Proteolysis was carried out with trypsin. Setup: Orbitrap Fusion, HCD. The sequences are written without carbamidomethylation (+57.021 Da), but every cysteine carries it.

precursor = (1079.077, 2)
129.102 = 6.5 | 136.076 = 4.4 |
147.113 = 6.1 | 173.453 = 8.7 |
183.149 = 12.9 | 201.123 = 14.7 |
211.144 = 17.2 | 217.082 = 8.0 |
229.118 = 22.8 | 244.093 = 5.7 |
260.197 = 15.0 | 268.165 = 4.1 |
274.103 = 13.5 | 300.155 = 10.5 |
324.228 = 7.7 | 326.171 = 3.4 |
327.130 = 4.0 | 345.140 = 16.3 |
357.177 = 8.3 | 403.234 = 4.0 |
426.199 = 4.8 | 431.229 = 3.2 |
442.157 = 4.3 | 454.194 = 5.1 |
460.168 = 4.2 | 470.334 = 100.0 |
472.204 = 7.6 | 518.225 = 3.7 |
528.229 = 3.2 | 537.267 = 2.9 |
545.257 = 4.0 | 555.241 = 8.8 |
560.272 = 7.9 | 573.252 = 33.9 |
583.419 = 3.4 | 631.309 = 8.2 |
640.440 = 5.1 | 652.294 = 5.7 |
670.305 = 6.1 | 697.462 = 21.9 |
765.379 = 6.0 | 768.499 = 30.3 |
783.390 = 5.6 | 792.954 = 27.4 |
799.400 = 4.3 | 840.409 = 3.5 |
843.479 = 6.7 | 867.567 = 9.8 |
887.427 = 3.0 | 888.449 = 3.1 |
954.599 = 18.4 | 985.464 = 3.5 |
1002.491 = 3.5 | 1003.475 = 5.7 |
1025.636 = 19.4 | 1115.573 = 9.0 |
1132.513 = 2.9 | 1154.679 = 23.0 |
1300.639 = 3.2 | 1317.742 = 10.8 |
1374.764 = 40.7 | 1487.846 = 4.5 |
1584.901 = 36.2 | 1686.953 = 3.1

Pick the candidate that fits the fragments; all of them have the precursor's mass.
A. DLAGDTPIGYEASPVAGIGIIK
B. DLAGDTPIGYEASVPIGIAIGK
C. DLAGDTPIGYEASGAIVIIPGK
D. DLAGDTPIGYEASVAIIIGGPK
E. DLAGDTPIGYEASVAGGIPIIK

Select E (DLAGDTPIGYEASVAGGIPIIK).

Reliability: firm
Peak assignments: 129.102 (y1-18), 136.076 (imm Y), 147.113 (y1), 183.149 (internal PI-28), 201.123 (a2), 211.144 (internal PI), 217.082 (internal DT), 229.118 (b2), 244.093 (internal AGD), 260.197 (y2), 268.165 (internal PIG), 274.103 (internal GDT), 300.155 (b3), 324.228 (internal IPI), 345.140 (internal AGDT), 357.177 (b4), 431.229 (internal PIGY), 454.194 (b5-18), 470.334 (y4), 472.204 (b5), 545.257 (a6), 555.241 (b6-18), 560.272 (internal PIGYE), 573.252 (b6), 583.419 (y5), 631.309 (internal PIGYEA), 640.440 (y6), 652.294 (b7-18), 670.305 (b7), 697.462 (y7), 765.379 (b8-18), 768.499 (y8), 783.390 (b8), 792.954 (y16(2+)), 840.409 (b9), 843.479 (y17(2+)), 867.567 (y9), 954.599 (y10), 985.464 (b10-18), 1003.475 (b10), 1025.636 (y11), 1132.513 (b11), 1154.679 (y12), 1317.742 (y13), 1374.764 (y14), 1487.846 (y15), 1584.901 (y16)